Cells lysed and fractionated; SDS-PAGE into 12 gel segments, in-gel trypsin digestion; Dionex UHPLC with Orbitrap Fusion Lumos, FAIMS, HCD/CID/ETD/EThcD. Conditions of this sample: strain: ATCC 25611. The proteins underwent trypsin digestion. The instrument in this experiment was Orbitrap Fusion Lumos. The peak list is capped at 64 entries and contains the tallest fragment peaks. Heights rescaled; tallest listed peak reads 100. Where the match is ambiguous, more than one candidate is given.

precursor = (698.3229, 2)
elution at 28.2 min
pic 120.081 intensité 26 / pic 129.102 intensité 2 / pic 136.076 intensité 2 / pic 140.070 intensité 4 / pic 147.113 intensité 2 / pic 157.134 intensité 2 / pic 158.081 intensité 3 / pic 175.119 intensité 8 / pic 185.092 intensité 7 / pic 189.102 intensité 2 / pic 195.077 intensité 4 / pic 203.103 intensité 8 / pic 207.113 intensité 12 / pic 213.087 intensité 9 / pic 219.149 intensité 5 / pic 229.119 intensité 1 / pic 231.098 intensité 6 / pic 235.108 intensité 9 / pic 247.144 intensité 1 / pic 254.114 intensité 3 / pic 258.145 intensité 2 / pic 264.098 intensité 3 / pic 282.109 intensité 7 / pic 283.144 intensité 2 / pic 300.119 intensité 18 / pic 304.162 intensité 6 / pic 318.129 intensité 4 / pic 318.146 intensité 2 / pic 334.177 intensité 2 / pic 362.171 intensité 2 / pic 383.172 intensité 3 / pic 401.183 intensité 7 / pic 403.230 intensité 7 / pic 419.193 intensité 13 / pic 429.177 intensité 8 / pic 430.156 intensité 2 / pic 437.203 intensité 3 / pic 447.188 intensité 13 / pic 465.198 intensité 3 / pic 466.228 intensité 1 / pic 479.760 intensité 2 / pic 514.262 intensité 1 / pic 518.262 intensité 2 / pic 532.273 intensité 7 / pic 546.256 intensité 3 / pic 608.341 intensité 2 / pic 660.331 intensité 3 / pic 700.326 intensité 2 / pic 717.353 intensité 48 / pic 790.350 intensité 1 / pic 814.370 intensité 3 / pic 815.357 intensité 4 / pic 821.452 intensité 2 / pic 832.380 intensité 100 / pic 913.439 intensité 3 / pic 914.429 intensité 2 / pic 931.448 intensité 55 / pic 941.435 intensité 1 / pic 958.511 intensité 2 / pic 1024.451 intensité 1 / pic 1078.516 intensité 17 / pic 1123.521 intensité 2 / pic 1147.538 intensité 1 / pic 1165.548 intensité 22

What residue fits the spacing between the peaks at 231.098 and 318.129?
The gap comes to 87.031. The residue that fits is serine (S), residue mass 87.032.

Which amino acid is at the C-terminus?
Arginine, written R.

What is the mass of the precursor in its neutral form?
In daltons, 1394.631, from (m/z − 1.00728) × 2.

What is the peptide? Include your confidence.
ETSFVDGQEVER
Conf.: 0.99

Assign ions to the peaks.
120.081 -> immonium F, 175.119 -> y1+, 203.103 -> a2+, 207.113 -> internal SF-CO, 213.087 -> b2-H2O+, 219.149 -> internal FV-CO, 229.119 -> internal EV, 231.098 -> b2+, 235.108 -> internal SF, 247.144 -> internal FV, 300.119 -> b3-H2O+, 304.162 -> y2+, 318.129 -> b3+, 334.177 -> internal SFV, 362.171 -> internal FVD, 403.230 -> y3+, 419.193 -> internal FVDG, 430.156 -> internal DGQE, 437.203 -> a4+, 447.188 -> b4-H2O+, 465.198 -> b4+, 466.228 -> y8++, 514.262 -> y4-H2O+, 532.273 -> y4+, 546.256 -> b5-H2O+, 660.331 -> y5+, 700.326 -> y6-NH3+, 717.353 -> y6+, 814.370 -> y7-H2O+, 815.357 -> y7-NH3+, 832.380 -> y7+, 913.439 -> y8-H2O+, 914.429 -> y8-NH3+, 931.448 -> y8+, 1078.516 -> y9+, 1147.538 -> y10-H2O+, 1165.548 -> y10+

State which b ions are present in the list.
b2, b3 and b4.